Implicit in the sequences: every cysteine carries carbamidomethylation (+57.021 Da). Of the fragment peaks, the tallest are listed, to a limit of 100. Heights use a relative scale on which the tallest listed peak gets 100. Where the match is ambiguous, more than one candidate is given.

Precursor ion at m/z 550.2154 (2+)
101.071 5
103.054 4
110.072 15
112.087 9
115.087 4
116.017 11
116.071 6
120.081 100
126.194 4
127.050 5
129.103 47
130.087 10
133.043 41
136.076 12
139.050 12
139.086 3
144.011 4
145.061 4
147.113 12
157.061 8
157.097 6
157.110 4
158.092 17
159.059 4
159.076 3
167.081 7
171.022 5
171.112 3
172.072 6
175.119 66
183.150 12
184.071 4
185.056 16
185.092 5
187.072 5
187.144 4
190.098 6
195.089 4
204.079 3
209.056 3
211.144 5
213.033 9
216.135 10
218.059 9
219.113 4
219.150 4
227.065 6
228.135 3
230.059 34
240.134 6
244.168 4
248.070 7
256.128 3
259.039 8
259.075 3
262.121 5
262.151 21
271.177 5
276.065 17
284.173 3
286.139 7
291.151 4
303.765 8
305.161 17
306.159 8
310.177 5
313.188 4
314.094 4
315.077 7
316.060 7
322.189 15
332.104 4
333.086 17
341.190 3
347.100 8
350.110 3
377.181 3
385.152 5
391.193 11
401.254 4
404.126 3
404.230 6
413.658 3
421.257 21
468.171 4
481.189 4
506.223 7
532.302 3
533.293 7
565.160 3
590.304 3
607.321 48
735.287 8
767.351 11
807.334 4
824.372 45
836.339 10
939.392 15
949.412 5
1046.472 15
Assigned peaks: 175.119 y1+; 322.189 y2+; 421.257 y3+; 607.321 y5+; 767.351 y6+; 824.372 y7+; 939.392 y8+; 276.065 b2+; 333.086 b3+; 157.110 y1-H2O+; 158.092 y1-NH3+; 305.161 y2-NH3+; 404.230 y3-NH3+; 315.077 b3-H2O+; 133.043 a1+; 248.070 a2+; 159.076 int GE-CO; 187.072 int GE; 218.059 int GC; 286.139 int GEV; 347.100 int CGE; 404.126 int GCGE; 112.087 immonium R-NH3; 120.081 immonium F
Interpretation: CDGCGEVFR
Confidence: 90%
Formula: C43H66N14O16S2; Calculated mass: 1098.4223 Da; Share of listed intensity explained: 48%; From protein: Limpet, isoform J (Lmpt, M9MRX0); Protein positions: 809-817; Protein's organism: Drosophila melanogaster; Precursor neutral mass: 1098.416 Da; Order not fixed by the main ion series: G5-E6

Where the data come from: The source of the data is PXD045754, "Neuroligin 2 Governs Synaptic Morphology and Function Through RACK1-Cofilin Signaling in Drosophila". The sample under study is from Drosophila melanogaster. The sample: extract: affinity pull-down. Proteins were subjected to digestion with trypsin. The peptide ions were fragmented by HCD; the mass spectrometer was Q Exactive.